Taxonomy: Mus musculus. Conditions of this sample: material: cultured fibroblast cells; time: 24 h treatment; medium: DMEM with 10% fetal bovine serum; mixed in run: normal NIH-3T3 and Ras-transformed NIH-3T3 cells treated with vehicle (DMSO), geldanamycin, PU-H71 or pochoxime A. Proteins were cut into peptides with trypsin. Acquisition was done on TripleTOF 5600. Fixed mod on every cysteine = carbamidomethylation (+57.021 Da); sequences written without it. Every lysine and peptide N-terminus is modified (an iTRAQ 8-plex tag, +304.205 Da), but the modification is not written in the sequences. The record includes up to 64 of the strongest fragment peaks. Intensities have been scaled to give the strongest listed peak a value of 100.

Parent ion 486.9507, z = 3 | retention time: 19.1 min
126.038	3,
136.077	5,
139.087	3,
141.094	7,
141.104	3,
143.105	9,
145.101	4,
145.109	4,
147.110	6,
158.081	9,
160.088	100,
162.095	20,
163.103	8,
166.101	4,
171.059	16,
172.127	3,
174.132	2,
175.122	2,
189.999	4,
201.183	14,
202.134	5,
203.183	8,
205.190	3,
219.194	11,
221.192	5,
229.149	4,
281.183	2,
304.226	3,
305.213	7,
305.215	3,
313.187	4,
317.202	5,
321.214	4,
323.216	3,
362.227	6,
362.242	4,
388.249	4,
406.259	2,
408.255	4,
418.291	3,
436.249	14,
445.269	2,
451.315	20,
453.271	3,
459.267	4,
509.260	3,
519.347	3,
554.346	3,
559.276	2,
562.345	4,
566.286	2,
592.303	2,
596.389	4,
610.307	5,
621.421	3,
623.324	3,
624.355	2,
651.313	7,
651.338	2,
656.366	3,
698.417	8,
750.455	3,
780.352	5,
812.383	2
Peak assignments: 362.227 = b1 | 451.315 = y1 | 509.260 = b2 | 592.303 = b3-H2O | 610.307 = b3 | 621.421 = y3 | 750.455 = y4
Matches: {"GM(ox)TVEGLK": "highly likely"}
Elemental formula: C49[13C]14H111N15[15N]2O19S | Monoisotopic mass: 1457.8373 Da | Explained intensity: 10% | Bond coverage: 6 of 7 | Protein: Bifunctional glutamate/proline--tRNA ligase (Eprs1, Q8CGC7) | Location: 465-472 | Measured neutral mass: 1457.830 Da | Order not shown by the fragments: G6-L7